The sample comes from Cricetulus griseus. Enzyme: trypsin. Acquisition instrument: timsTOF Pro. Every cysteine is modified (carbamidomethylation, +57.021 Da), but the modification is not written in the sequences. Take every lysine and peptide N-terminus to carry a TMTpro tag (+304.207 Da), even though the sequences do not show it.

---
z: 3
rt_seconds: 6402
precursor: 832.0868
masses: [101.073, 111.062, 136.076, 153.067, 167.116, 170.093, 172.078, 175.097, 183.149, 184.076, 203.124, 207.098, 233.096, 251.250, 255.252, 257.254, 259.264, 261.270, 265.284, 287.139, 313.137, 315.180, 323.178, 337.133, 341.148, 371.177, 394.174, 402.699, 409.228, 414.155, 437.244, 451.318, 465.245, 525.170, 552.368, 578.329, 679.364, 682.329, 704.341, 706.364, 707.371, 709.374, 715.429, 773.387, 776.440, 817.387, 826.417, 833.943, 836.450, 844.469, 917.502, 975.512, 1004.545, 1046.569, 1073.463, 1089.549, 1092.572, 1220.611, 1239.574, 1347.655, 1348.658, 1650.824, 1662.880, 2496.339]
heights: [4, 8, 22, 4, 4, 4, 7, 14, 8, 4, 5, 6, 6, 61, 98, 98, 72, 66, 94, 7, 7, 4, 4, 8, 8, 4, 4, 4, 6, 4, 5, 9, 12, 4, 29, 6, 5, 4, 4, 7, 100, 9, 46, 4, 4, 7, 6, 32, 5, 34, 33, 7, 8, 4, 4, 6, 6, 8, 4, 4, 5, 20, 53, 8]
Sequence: CLEPLSSEQGNMEYTK, 99%
Modifications: only the fixed ones; Formula: C94[13C]14H174N22[15N]4O36S2; Precursor mass error: +0.4 ppm; Intensity explained: 30%; Cleavages seen: 13 of 15; Protein's organism: Cricetulus griseus; Measured neutral mass: 2493.239 Da; Residues whose order the peaks leave open: P4-L5, S7-E8
Peaks accounted for:
y1	451.318
y2	552.368
y3	715.429
y4	844.469
y5	975.512
y6	1089.549
b1	465.245
b2	578.329
b3	707.371
b5	917.502
b6	1004.545
b8	1220.611
b9	1348.658
a1	437.244
a3	679.364
precursor-NH3^3+	826.417
Y immonium	136.076